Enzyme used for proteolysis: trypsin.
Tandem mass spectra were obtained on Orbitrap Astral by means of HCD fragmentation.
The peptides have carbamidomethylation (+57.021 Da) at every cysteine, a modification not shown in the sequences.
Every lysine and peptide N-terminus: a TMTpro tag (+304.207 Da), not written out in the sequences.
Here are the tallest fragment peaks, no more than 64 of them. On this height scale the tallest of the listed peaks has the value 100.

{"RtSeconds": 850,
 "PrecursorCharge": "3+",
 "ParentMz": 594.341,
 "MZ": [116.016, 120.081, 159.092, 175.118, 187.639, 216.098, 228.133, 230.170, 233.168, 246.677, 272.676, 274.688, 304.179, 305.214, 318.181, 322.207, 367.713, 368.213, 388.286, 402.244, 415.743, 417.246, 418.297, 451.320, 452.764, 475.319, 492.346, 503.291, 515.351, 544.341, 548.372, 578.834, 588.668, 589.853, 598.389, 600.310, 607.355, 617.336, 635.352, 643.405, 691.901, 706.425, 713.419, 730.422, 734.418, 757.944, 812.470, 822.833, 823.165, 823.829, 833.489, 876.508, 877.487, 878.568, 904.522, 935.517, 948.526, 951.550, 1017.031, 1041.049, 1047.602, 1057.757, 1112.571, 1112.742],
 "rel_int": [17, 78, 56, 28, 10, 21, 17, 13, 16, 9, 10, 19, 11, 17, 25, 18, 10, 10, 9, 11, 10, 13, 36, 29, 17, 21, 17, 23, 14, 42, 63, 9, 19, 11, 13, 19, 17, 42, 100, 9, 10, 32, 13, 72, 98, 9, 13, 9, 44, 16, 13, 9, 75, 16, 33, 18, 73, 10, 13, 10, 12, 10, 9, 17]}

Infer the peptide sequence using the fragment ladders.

Taking the precursor at m/z 594.341 with its charge of 3+, we get a neutral mass of 1780.001 Da.

y series, reading in from the C-terminus, initial value water plus a proton (19.018):
y1 175.118: +156.100 = R
y3 402.244: +227.126 = possibly A + R, or L/I + N, or Q + V
y4 503.291: +101.047 = T
y5 617.336: +114.045 = N
y6 730.422: +113.086 = L/I
y7 877.487: +147.065 = F
y8 948.526: +71.039 = A
y9 1047.602: +99.076 = V
The last y ion falls 733.41 short of MH+, which corresponds to an open gap

b series read N-terminus first; origin at a proton (1.007):
b1 418.297: +417.290 = L/I with the terminal +304.21
b2 475.319: +57.022 = G
b3 635.352: +160.033 = C(+57.02)
b4 734.418: +99.066 = V
b5 833.489: +99.071 = V
b6 904.522: +71.033 = A

So far the sequence reads LGCVVAFLNT(227.126 Da)R, with masses in place of the unread parts. L = Leu or Ile.

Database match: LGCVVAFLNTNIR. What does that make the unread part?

NI weighs 227.127, for the gap of 227.126.
The whole peptide comes to 1779.999 Da, against 1780.001 measured.

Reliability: very high, 99%
Matched peaks: 635.352 (b3); 734.418 (b4); 120.081 (immonium F); 877.487 (y7); 948.526 (y8); 730.422 (y6); 617.336 (y5); 418.297 (b1); 904.522 (b6); 706.425 (a4); 175.118 (y1); 318.181 (internal VAF); 503.291 (y4); 475.319 (b2); 216.098 (internal NT); 600.310 (y5-NH3); 588.668 (p-NH3(3+)); 228.133 (internal LN); 607.355 (a3); 305.214 (whole tag); 833.489 (b5); 417.246 (internal VVAF); 1047.602 (y9); 402.244 (y3)